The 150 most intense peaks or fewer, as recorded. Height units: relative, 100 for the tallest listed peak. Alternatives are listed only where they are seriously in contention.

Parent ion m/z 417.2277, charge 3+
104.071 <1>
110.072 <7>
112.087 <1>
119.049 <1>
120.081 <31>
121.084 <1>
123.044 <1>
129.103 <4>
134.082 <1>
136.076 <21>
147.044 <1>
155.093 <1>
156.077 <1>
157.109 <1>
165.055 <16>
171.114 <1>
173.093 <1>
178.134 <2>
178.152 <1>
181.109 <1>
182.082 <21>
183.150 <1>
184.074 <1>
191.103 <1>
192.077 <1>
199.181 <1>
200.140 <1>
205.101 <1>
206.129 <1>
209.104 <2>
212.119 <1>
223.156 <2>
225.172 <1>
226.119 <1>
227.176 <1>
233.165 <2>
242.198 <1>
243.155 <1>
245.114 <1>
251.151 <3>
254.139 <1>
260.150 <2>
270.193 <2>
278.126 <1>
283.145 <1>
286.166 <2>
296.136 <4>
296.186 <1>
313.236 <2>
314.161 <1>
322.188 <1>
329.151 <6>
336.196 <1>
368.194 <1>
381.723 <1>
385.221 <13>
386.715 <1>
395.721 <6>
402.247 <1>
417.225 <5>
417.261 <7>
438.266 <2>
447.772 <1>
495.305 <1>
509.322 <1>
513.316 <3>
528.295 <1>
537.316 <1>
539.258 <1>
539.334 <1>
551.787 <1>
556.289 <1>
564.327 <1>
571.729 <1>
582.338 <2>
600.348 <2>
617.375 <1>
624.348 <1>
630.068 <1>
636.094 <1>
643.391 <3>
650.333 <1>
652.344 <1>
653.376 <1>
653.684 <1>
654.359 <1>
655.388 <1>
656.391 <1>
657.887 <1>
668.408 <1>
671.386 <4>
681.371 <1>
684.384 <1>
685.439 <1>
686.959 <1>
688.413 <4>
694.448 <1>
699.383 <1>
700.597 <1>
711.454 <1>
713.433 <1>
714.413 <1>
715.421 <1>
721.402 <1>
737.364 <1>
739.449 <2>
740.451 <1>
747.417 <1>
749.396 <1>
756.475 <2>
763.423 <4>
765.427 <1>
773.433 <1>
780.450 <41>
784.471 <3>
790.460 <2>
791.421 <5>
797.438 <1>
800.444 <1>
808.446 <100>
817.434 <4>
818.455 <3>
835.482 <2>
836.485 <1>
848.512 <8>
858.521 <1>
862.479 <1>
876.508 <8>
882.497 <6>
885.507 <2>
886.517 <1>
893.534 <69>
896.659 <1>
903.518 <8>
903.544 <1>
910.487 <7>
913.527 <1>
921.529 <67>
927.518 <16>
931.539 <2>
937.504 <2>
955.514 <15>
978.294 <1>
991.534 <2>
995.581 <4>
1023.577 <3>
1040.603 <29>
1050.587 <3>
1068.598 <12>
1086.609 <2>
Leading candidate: RLDKSAHLFY
Confidence in the match: 0.99
Next best: none close
Molecular formula: C58H88N16O15
Theoretical neutral mass: 1248.6615 Da
Precursor mass error: -0.2 ppm
Matched intensity: 72%
Bonds covered: 8 of 9
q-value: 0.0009
Order taken from the database: R1-L2
Labelled peaks: y1 182.082 | y2 329.151 | y5 650.333 | y6 737.364 | b2 270.193 | b3 385.221 | b4 513.316 | b5 600.348 | b6 671.386 | b6²⁺ 336.196 | b7 808.446 | b8 921.529 | b9 1068.598 | b3-NH3 368.194 | b4-H2O 495.305 | b5-H2O 582.338 | b6-H2O 653.376 | b6-NH3 654.359 | b7-NH3 791.421 | b7-H2O²⁺ 395.721 | b8-H2O 903.518 | b9-H2O 1050.587 | a2 242.198 | a6 643.391 | a7 780.450 | a8 893.534 | a9 1040.603 | internal AH-CO 181.109 | internal AH 209.104 | internal HL-CO 223.156 | internal HL 251.151 | internal SAH-H2O 278.126 | internal SAH 296.136 | internal AHL 322.188 | immonium H 110.072 | immonium R-NH3 112.087 | immonium F 120.081 | immonium Y 136.076 | immonium F M+1 121.084

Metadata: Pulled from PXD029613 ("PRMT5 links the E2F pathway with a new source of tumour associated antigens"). The sample is from Homo sapiens. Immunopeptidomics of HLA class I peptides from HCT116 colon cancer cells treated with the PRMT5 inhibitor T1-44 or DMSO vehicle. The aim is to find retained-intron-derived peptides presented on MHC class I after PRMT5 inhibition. Sample conditions: strain: HCT116; material: colon cancer cells. No protease was used to prepare these peptides. Analysis was carried out on Orbitrap Fusion Lumos.